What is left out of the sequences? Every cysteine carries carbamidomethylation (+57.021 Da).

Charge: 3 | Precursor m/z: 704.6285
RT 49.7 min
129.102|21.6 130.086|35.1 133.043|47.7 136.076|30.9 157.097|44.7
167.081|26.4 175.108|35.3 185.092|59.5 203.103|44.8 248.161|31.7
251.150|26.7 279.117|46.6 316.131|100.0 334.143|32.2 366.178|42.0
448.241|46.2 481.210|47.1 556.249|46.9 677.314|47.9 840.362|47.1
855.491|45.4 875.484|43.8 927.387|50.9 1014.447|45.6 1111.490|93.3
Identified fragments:
248.161 → y2 +TK
448.241 → y4 +AE
677.314 → y6 +ND
1014.447 → y9 +SSY
1111.490 → y10 +P
556.249 → y10++
203.103 → b2 +TT
334.143 → b3 +M
481.210 → b4 +F
129.102 → y1-H2O
130.086 → y1-NH3
185.092 → b2-H2O
316.131 → b3-H2O
175.108 → a2
279.117 → int(MF)
133.043 → imm. C(cam)
136.076 → imm. Y
Possible peptides:
  TTMFICCSPSSYNDAETK	0.99
Mods: only the fixed ones
Bond coverage: 8 of 17
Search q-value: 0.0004
Protein's organism: Homo sapiens

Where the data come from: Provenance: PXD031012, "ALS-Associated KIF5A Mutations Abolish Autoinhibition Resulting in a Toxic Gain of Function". Biological source: Homo sapiens. The study asks how ALS-linked KIF5A mutations causing exon 27 skipping alter the motor protein's function and interactions. V5-tagged wild-type KIF5A or the ALS mutant lacking exon 27 was expressed in a neuroblastoma cell line, immunoprecipitated, and its interacting proteins were identified by LC-MS/MS. Experimental condition: strain: SK-N-AS; material: cell lysate; genotype: V5-KIF5A wild type; treatment: anti-V5 immunoprecipitation; time: 24 h after transfection; extract: V5 immunoprecipitate eluate; method: nanoLC C18, positive mode, DDA, Q Exactive. Proteins were proteolysed with trypsin.